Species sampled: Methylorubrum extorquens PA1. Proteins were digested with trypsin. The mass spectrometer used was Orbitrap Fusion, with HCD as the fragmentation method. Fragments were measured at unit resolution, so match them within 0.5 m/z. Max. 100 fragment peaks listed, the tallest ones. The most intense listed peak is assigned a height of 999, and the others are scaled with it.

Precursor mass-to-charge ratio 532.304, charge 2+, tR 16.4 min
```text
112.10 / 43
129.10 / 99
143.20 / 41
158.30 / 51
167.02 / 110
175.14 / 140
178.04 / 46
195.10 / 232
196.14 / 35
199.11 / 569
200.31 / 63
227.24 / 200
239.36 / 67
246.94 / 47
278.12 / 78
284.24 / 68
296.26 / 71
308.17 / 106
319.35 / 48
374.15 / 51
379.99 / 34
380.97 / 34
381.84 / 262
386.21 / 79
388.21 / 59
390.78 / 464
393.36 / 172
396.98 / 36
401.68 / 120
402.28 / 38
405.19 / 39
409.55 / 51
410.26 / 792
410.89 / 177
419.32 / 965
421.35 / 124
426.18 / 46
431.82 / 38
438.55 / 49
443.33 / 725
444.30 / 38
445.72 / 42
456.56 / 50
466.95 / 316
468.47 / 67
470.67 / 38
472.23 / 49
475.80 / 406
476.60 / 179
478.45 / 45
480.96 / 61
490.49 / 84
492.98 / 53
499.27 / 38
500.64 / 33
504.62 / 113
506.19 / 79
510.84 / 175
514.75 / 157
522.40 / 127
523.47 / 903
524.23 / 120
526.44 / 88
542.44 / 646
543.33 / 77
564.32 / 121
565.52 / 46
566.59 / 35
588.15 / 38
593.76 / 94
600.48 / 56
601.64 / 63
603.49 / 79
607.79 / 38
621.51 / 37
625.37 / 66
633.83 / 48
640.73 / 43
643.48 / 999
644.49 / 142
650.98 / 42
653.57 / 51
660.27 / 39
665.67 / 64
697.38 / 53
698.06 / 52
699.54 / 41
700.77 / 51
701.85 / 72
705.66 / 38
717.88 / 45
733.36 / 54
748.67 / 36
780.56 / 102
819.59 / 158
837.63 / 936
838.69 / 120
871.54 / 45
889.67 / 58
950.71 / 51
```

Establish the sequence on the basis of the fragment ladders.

The precursor sits at m/z 532.304 with charge 2+, so the neutral mass is 1062.593 Da.

Reading the y ions from the C-terminus, with water plus a proton (19.018) as the start:
y1 175.14: +156.12 = R
y3 386.21: +211.07 = a mass that would fit N + P
y4 443.33: +57.12 = G
y5 542.44: +99.11 = V
y6 643.48: +101.04 = T
y7 780.56: +137.08 = H
y8 837.63: +57.07 = G
MH+ minus the last y ion: 225.97 = a mass that would fit E + P, or L/I + L/I

The b ions, taken from the N-terminus, build up from a proton (1.007):
b2 227.24: +226.23 = a mass that would fit E + P, or L/I + L/I
b3 284.24: +57.00 = G
b4 421.35: +137.11 = H
b5 522.40: +101.05 = T
b6 621.51: +99.11 = V
b 889.67: +268.16 = a mass that would fit H + M
From the last b ion to the whole peptide (MH+ - H2O): 155.92 = R

That gives {226.23}GHTVG{211.07}R; these steps do not settle the rest.

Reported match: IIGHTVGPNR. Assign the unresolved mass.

Gap 226.23 -> II (226.168)
Gap 211.07 -> PN (211.096)
Whole peptide: calculated 1062.593 Da, measured 1062.593.

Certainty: high, 99%
Peak identities: {"y6": 643.48, "y8^2": 419.32, "y8": 837.63, "precursor-18^2": 523.47, "y4": 443.33, "y5": 542.44, "y7^2": 390.78, "y9^2": 475.80, "y7-18^2": 381.84, "b2": 227.24, "a4": 393.36, "y8-18": 819.59, "y6 isotope": 644.49, "y1": 175.14, "b5": 522.40, "b4": 421.35, "y8 isotope": 838.69, "y7": 780.56, "y3": 386.21, "b6-18": 603.49, "y5 isotope": 543.33, "b3": 284.24, "b9": 889.67, "b9-18": 871.54, "y4 isotope": 444.30, "b6": 621.51}